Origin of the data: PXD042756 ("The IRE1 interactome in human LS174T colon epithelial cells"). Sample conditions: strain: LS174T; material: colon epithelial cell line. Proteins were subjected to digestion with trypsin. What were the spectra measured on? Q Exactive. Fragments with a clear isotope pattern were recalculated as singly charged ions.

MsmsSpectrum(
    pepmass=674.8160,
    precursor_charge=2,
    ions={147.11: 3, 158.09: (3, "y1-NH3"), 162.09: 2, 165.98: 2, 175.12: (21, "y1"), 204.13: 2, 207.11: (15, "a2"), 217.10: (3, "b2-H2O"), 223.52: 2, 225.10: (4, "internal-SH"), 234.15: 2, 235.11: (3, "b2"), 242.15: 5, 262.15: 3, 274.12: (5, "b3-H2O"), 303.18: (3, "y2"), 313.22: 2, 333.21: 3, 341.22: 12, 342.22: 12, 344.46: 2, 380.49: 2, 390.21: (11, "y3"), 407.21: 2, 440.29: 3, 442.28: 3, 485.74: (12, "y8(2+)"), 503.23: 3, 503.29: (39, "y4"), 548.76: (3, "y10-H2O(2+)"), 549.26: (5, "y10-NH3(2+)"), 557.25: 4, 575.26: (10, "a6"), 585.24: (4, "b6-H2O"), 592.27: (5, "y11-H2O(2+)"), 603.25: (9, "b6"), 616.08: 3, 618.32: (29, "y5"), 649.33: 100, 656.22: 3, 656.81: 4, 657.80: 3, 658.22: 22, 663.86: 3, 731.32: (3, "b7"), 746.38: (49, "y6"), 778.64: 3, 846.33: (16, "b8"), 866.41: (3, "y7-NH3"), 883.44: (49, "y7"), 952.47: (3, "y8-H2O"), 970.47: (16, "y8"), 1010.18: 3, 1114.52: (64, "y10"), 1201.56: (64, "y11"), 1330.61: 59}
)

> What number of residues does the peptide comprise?
12 residues in total.

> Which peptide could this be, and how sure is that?
FSGSSHQDLSQR (confidence 99%)